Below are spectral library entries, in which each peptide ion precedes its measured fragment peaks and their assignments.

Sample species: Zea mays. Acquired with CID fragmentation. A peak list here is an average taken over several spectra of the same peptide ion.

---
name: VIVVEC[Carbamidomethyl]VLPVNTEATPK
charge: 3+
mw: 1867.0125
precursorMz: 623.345
mass_to_charge: [244.161, 311.165, 312.222, 345.207, 397.201, 411.290, 416.244, 441.264, 472.250, 478.748, 480.310, 489.212, 496.268, 502.225, 510.284, 535.289, 540.331, 541.254, 545.285, 557.357, 559.282, 579.378, 587.277, 602.295, 609.351, 612.290, 646.332, 672.365, 686.344, 695.326, 696.319, 701.361, 708.418, 714.340, 742.363, 760.372, 771.433, 799.427, 813.443, 859.441, 912.508, 938.482, 939.476, 956.491, 1069.574]
int: [483, 492, 922, 501, 782, 855, 438, 584, 367, 2014, 471, 504, 681, 621, 535, 501, 1316, 555, 575, 557, 440, 416, 1295, 611, 2064, 764, 1259, 645, 524, 818, 714, 1655, 1337, 696, 461, 3596, 418, 2097, 443, 1479, 553, 883, 953, 10000, 1105]
ion: ["y2", "PVN internal", "b3", "y3", null, "b4", "y4", "IVVE internal", null, "y9^2+", null, null, null, "EC[Carbamidomethyl]VL internal", null, "y10^2+", "b5", "PVNTE internal", "y5", null, null, null, null, null, null, "PVNTEA internal", "y6", null, null, null, null, null, null, null, "y7-H2O", "y7", "a7", "b7", null, "y8", "b8", "y9-H2O", "y9-H2O M+1", "y9", "y10"]
Probability correct: 0.99

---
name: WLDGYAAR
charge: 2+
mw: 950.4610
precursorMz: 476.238
mass_to_charge: [227.169, 243.134, 255.144, 266.116, 272.171, 276.166, 283.134, 293.100, 300.162, 312.170, 317.182, 321.151, 332.180, 371.220, 372.187, 386.164, 387.157, 398.164, 401.707, 403.192, 418.680, 437.246, 454.186, 458.246, 467.096, 467.721, 469.271, 481.240, 508.262, 510.270, 520.242, 524.243, 536.252, 537.270, 552.324, 558.344, 579.315, 591.251, 595.302, 609.321, 614.360, 618.233, 626.321, 634.284, 639.345, 650.363, 651.353, 652.296, 662.294, 670.317, 684.376, 687.337, 688.397, 706.302, 722.397, 751.399, 752.373, 765.380, 775.377, 786.442, 804.295, 805.343, 820.375, 837.445]
int: [497, 367, 339, 446, 1227, 519, 344, 308, 395, 435, 364, 293, 401, 305, 344, 313, 302, 296, 356, 353, 291, 316, 316, 547, 466, 341, 310, 378, 1097, 432, 341, 680, 381, 2190, 1287, 330, 911, 341, 412, 638, 384, 296, 322, 640, 570, 451, 864, 10000, 324, 387, 330, 559, 1236, 474, 970, 336, 330, 5044, 412, 322, 482, 525, 395, 370]
ion: [null, null, null, null, "a2", null, null, null, "b2", null, "y3", null, null, null, null, null, null, null, null, null, null, null, "b4-H2O", null, null, "precursor-NH3^2+", null, null, null, null, "y5-NH3", null, null, "y5", null, null, null, null, null, null, null, null, null, "y6-H2O", null, null, null, "y6", null, null, null, null, null, "b6", null, null, null, "y7", null, null, null, null, null, null]
Probability correct: 0.99

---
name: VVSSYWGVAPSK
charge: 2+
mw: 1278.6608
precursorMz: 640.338
mass_to_charge: [283.166, 288.153, 331.191, 347.144, 355.187, 385.251, 402.230, 418.207, 426.210, 437.246, 456.206, 467.179, 482.213, 489.240, 491.259, 500.235, 501.293, 508.276, 532.750, 536.263, 558.317, 559.311, 560.256, 566.283, 576.222, 577.273, 590.780, 617.731, 617.829, 620.271, 623.267, 631.315, 634.270, 642.341, 645.324, 646.278, 663.294, 664.289, 670.352, 673.318, 686.302, 713.378, 714.339, 722.347, 733.314, 741.387, 742.396, 743.385, 744.392, 747.397, 751.330, 764.359, 780.364, 818.426, 844.434, 851.401, 907.452, 950.441, 994.481, 1032.523, 1081.181, 1081.514, 1084.507, 1180.583]
int: [429, 465, 2360, 656, 629, 423, 2615, 453, 486, 632, 417, 527, 414, 402, 557, 1007, 828, 616, 548, 730, 4546, 1096, 724, 411, 417, 754, 545, 462, 399, 480, 563, 661, 563, 560, 459, 623, 512, 626, 482, 411, 462, 494, 727, 599, 718, 635, 1039, 789, 4968, 527, 998, 486, 518, 482, 736, 429, 2323, 453, 2271, 605, 432, 10000, 578, 733]
ion: [null, null, "y3", null, "b4-H2O", null, "y4", null, null, null, null, null, null, null, null, null, "y5", "a5", "y10-NH3^2+", "b5", "y6", "y6 M+1", null, null, null, null, null, null, null, null, null, "precursor-H2O^2+", null, null, null, null, null, null, null, null, null, null, null, "b6", null, null, null, null, "y7", null, null, null, null, null, null, null, "y8", null, "y9", null, null, "y10", null, "y11"]
Probability correct: 0.99